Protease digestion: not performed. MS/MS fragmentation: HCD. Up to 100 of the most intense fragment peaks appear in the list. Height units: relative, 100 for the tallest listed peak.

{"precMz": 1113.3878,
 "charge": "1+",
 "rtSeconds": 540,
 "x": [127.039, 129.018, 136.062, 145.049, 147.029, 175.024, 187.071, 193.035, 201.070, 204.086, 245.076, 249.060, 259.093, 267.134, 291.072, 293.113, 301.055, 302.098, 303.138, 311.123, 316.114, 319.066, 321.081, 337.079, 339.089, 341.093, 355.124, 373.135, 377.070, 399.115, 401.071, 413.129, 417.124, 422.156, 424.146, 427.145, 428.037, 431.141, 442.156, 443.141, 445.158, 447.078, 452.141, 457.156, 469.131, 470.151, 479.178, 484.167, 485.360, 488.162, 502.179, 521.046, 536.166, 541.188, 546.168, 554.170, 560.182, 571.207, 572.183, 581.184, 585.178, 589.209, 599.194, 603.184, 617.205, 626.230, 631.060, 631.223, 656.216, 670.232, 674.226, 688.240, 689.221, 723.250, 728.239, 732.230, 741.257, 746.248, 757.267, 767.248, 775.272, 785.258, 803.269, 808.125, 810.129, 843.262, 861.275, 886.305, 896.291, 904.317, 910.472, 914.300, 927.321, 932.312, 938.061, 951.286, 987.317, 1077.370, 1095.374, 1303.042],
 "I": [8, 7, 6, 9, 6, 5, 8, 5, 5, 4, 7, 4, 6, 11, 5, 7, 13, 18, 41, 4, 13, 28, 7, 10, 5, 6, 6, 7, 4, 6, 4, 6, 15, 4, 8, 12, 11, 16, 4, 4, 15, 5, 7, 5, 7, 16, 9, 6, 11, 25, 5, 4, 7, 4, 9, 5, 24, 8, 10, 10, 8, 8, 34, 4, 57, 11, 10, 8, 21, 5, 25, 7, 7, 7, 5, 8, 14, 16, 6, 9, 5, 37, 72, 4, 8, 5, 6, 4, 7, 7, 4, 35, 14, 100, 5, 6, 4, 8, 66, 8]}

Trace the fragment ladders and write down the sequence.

The precursor's neutral mass is 1112.381 Da, given m/z 1113.3878 and charge 1+.

y series read C-terminus first; origin at water plus a proton (19.018):
y2 311.123: +292.105 = perhaps E + Y (order unknown)
y? 626.230: +315.107 = perhaps E + W (order unknown)
y? 741.257: +115.027 = D
y? 927.321: +186.064 = perhaps W, or A + D, or E + G (order unknown)
Subtract the last y ion from the whole peptide (MH+): 186.07 = perhaps W, or A + D, or E + G (order unknown)

b series, N-terminal end first, starting from the mass of a proton (1.007):
b? 187.071: +186.064 = perhaps W, or A + D, or E + G (order unknown)
b? 373.135: +186.064 = perhaps W, or A + D, or E + G (order unknown)
b? 488.162: +115.027 = D
b? 617.205: +129.043 = E
b? 674.226: +57.021 = G
b? 803.269: +129.043 = E
b? 932.312: +129.043 = E
The whole peptide (MH+ - H2O) lies 163.07 above the last b ion, matching Y

Reading, N- to C-terminus: [gap 186.064][gap 186.064]DEGEEY (unresolved stretches are given as masses).

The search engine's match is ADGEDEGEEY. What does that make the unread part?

AD weighs 186.064, for the gap of 186.064.
GE weighs 186.064, for the gap of 186.064.
Whole peptide: calculated 1112.378 Da, measured 1112.381.

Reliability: 0.99
Peak labels: y2 at 311.12, y5 at 626.23, y6 at 741.26, y8 at 927.32, b2 at 187.07, b4 at 373.14, b5 at 488.16, b6 at 617.21, b7 at 674.23, b8 at 803.27, b9 at 932.31, y2-H2O at 293.11, y3-H2O at 422.16, y4-H2O at 479.18, y6-H2O at 723.25, b5-H2O at 470.15, b6-H2O at 599.19, b7-H2O at 656.22, b8-H2O at 785.26, b9-H2O at 914.30, a6 at 589.21, a8 at 775.27, a9 at 904.32, p-H2O at 1095.37, internal ED at 245.08, internal EE at 259.09, internal DGE at 302.10, internal EGE at 316.11, internal DGED at 417.12, internal GEDE at 431.14, internal EGEE at 445.16